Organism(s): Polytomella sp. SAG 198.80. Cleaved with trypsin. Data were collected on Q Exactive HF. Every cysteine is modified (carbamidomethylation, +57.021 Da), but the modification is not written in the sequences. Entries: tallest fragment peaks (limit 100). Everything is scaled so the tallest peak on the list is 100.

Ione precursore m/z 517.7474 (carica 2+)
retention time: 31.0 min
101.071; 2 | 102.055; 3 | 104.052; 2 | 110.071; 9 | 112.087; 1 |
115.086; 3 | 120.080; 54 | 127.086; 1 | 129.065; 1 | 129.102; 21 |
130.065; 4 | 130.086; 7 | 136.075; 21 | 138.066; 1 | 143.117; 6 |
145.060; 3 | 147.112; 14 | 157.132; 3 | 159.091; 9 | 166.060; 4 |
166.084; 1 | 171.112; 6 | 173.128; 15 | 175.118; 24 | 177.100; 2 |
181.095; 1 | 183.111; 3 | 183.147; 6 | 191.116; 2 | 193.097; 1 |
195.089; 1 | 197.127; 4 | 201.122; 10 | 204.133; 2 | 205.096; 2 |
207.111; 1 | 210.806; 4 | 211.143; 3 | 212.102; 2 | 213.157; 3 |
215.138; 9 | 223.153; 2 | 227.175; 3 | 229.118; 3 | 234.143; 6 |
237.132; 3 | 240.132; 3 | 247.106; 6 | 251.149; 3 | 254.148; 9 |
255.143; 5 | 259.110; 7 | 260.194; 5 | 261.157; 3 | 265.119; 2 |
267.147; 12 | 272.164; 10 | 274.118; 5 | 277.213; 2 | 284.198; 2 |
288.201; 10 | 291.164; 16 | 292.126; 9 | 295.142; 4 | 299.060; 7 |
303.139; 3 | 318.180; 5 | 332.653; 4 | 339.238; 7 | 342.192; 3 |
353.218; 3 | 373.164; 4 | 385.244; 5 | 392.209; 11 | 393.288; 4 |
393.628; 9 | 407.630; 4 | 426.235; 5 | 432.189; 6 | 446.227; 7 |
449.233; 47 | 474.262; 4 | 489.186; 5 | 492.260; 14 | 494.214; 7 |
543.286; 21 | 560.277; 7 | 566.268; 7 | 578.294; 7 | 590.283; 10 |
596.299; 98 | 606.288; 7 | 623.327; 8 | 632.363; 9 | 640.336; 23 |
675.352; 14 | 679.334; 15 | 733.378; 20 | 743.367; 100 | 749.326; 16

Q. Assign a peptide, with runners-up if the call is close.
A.
#1 SGFFFGTGSK (almost certain)

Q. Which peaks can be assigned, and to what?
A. 120.080 (imm. F); 129.102 (y1-H2O+); 130.086 (y1-NH3+); 145.060 (b2+); 147.112 (y1+); 177.100 (internal GF-CO); 205.096 (internal GF); 234.143 (y2+); 267.147 (internal FF-CO); 274.118 (b3-H2O+); 291.164 (y3+); 292.126 (b3+); 295.142 (internal FF); 392.209 (y4+); 449.233 (y5+); 578.294 (y6-H2O+); 596.299 (y6+); 743.367 (y7+)

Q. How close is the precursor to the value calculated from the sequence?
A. The mass error is -6.4 ppm, as the calculated m/z is 517.7507.